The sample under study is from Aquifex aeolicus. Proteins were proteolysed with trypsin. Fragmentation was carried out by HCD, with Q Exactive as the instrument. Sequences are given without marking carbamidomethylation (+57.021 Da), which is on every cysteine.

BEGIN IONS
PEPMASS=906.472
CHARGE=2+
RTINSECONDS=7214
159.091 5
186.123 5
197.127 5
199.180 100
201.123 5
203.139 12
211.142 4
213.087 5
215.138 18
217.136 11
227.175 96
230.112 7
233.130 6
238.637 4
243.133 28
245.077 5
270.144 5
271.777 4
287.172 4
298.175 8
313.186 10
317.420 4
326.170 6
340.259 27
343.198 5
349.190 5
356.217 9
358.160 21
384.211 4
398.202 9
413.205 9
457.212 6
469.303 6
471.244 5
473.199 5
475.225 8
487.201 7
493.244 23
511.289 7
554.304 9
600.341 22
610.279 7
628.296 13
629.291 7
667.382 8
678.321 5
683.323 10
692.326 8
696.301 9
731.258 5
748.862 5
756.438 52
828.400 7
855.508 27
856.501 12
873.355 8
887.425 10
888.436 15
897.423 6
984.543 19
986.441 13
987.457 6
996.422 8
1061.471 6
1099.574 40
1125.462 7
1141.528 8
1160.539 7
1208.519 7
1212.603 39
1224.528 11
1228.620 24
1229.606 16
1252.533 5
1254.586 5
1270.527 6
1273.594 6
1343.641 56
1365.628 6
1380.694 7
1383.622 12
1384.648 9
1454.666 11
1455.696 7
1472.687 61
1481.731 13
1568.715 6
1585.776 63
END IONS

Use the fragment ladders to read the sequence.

Charge 2+ and m/z 906.472 put the neutral mass of the precursor at 1810.929 Da.

y series, reading in from the C-terminus, initial value water plus a proton (19.018):
y2 203.139: +184.121 = maybe A + L/I; order not shown
y? 600.341: +397.202 = an unresolved gap
y? 756.438: +156.097 = R
y? 855.508: +99.070 = V
y? 984.543: +129.035 = E
y? 1099.574: +115.031 = D
y? 1228.620: +129.046 = E
y? 1343.641: +115.021 = D
y? 1472.687: +129.046 = E
y? 1585.776: +113.089 = L/I
Delta (MH+ - last y): 226.16 = a mass that would fit L/I + L/I

b ladder, starting at 1.007 for a proton, read from the N-terminus:
b2 227.175: +226.168 = a mass that would fit L/I + L/I
b3 340.259: +113.084 = L/I
b4 469.303: +129.044 = E
b? 828.400: +359.097 = an unresolved gap
b? 1212.603: +384.203 = an unresolved gap
b? 1380.694: +168.091 = maybe A + P; order not shown
b? 1481.731: +101.037 = T
Between the last b ion and the whole peptide (MH+ - H2O): 312.20 = a mass that would fit R + R

Joining the ladders at b 1481.731 and y 203.139: 128.07 = Q

Putting the steps together: [226.168 Da]LEDEDEVR[168.091 Da]TQ[184.121 Da]. This is not a full sequence. I and L are not distinguished.

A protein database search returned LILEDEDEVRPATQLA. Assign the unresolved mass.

LI weighs 226.168, for the gap of 226.168.
PA weighs 168.090, for the gap of 168.091.
LA weighs 184.121, for the gap of 184.121.
Whole peptide: calculated 1810.931 Da, measured 1810.929.

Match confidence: 99%
Assignments: 199.180 -> a2, 203.139 -> y2, 215.138 -> internal LE-CO, 227.175 -> b2, 230.112 -> internal TQ, 243.133 -> internal LE, 245.077 -> internal ED, 270.144 -> internal PAT, 313.186 -> y3-H2O, 340.259 -> b3, 343.198 -> internal TQL, 356.217 -> internal ILE, 358.160 -> internal LED, 398.202 -> internal PATQ, 469.303 -> b4, 471.244 -> internal ILED, 487.201 -> internal LEDE, 511.289 -> internal PATQL, 600.341 -> y6, 756.438 -> y7, 828.400 -> b7, 855.508 -> y8, 984.543 -> y9, 1099.574 -> y10, 1212.603 -> b10, 1228.620 -> y11, 1343.641 -> y12, 1380.694 -> b12, 1454.666 -> y13-H2O, 1472.687 -> y13, 1481.731 -> b13, 1585.776 -> y14